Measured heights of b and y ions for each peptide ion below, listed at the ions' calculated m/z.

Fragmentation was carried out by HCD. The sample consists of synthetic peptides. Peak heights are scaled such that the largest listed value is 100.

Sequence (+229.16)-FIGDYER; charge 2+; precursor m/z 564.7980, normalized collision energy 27
954.477  22 = b6 | 825.434  11 = b5
752.357  9 = y6 | 662.371  100 = b4
639.273  7 = y5 | 582.252  1 = y4
547.344  3 = b3 | 490.323  10 = b2
467.225  100 = y3 | 377.239  16 = b1
304.162  2 = y2 | 175.119  62 = y1

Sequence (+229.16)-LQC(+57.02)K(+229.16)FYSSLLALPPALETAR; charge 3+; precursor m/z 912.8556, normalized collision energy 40
1585.881  3 = b9 | 1472.797  3 = b8
1438.826  7 = y14 | 1351.794  7 = y13
1298.733  4 = b6 | 1264.762  6 = y12
1151.678  17 = y11 | 1135.670  5 = b5
1038.594  29 = y10 | 988.601  4 = b4
967.557  20 = y9 | 885.505  22 = b11 2+
854.473  100 = y8 | 849.986  36 = b10 2+
793.444  64 = b9 2+ | 757.420  32 = y7
736.902  70 = b8 2+ | 693.386  28 = b7 2+
660.367  10 = y6 | 649.870  24 = b6 2+
631.344  5 = b3 | 589.330  6 = y5
568.339  17 = b5 2+ | 494.804  11 = b4 2+
476.246  3 = y4 | 471.313  7 = b2
427.740  9 = y8 2+ | 347.204  14 = y3
343.254  20 = b1 | 246.156  4 = y2
175.119  24 = y1

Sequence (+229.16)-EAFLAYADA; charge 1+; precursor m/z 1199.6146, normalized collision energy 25
1110.567  58 = b8 | 995.540  53 = b7
924.503  76 = b6 | 761.440  100 = b5
690.402  72 = b4 | 577.318  38 = b3
510.219  1 = y5 | 439.182  1 = y4
430.250  17 = b2 | 359.213  13 = b1

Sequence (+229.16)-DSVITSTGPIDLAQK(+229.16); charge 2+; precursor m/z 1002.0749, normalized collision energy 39
1359.768  26 = y11 | 1315.694  33 = b11
1258.720  22 = y10 | 1171.688  17 = y9
1070.641  35 = y8 | 1013.619  24 = y7
990.531  22 = b8 | 933.509  12 = b7
832.461  17 = b6 | 803.482  25 = y5
745.429  31 = b5 | 688.456  62 = y4
644.382  55 = b4 | 575.371  37 = y3
531.298  96 = b3 | 504.334  49 = y2
432.229  55 = b2 | 376.276  54 = y1
345.197  100 = b1

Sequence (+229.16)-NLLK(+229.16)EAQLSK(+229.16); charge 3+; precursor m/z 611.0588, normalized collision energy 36
1455.894  1 = b9 | 1374.872  1 = y8
1368.861  4 = b8 | 1261.788  4 = y7
1255.777  7 = b7 | 1127.719  7 = b6
1056.682  8 = b5 | 927.639  5 = b4
904.530  38 = y6 | 775.488  58 = y5
744.482  41 = y9 2+ | 728.450  22 = b9 2+
704.450  44 = y4 | 687.940  45 = y8 2+
684.934  42 = b8 2+ | 631.398  34 = y7 2+
628.392  100 = b7 2+ | 576.392  60 = y3
570.381  33 = b3 | 564.363  61 = b6 2+
528.845  92 = b5 2+ | 464.323  44 = b4 2+
463.308  75 = y2 | 457.297  44 = b2
376.276  37 = y1 | 344.213  52 = b1

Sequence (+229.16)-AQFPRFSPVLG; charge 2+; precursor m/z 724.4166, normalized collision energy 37
1259.710  30 = b9 | 1147.626  60 = y10
1063.589  14 = b7 | 1019.567  50 = y9
872.499  52 = y8 | 829.488  6 = b5
686.901  53 = b10 2+ | 630.359  98 = b9 2+
580.824  23 = b8 2+ | 576.334  100 = b3
532.298  31 = b7 2+ | 488.782  12 = b6 2+
429.266  58 = b2 | 415.248  33 = b5 2+
385.245  16 = y4 | 301.207  49 = b1
189.123  23 = y2

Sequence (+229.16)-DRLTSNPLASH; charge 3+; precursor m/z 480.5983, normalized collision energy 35
916.505  12 = b6 | 642.859  27 = b10 2+
599.343  57 = b9 2+ | 563.825  69 = b8 2+
524.283  6 = y5 | 507.283  74 = b7 2+
458.756  78 = b6 2+ | 427.230  2 = y4
401.735  3 = b5 2+ | 358.219  1 = b4 2+
345.197  16 = b1 | 314.146  6 = y3
262.645  2 = y5 2+ | 251.153  3 = b2 2+
243.109  26 = y2 | 156.077  100 = y1

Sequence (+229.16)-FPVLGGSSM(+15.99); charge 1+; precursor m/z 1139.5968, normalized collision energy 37
974.551  2 = b8 | 887.519  4 = b7
800.487  8 = b6 | 763.365  1 = y8
743.465  9 = b5 | 686.444  20 = b4
573.360  49 = b3 | 567.244  2 = y6
474.291  27 = b2 | 454.160  2 = y5
377.239  100 = b1 | 340.117  2 = y3
253.085  5 = y2 | 166.053  4 = y1

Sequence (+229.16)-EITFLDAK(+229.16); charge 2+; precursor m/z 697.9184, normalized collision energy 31
1036.624  3 = y7 | 1019.561  3 = b7
948.524  64 = b6 | 923.540  15 = y6
833.497  13 = b5 | 822.492  10 = y5
720.413  16 = b4 | 675.424  9 = y4
573.345  15 = b3 | 562.340  29 = y3
472.297  28 = b2 | 447.313  100 = y2
376.276  17 = y1 | 359.213  24 = b1

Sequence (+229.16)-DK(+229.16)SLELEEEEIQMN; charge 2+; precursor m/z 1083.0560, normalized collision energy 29
1773.952  4 = b11 | 1660.868  5 = b10
1531.826  3 = b9 | 1402.783  2 = b8
1273.740  4 = b7 | 1144.698  3 = b6
1031.614  5 = b5 | 1017.029  9 = b13 2+
951.509  63 = b12 2+ | 902.571  2 = b4
887.480  45 = b11 2+ | 830.938  100 = b10 2+
789.487  1 = b3 | 766.416  25 = b9 2+
701.895  12 = b8 2+ | 637.374  8 = b7 2+
505.244  1 = y4 | 392.160  5 = y3
345.197  5 = b1 | 264.101  5 = y2
133.061  7 = y1

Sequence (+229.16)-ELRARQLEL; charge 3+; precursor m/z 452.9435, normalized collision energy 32
729.425  9 = y6 | 613.364  4 = b8 2+
499.809  100 = y8 2+ | 492.301  5 = b6 2+
472.297  5 = b2 | 443.267  44 = y7 2+
428.272  16 = b5 2+ | 359.213  65 = b1
314.703  10 = b3 2+ | 132.102  24 = y1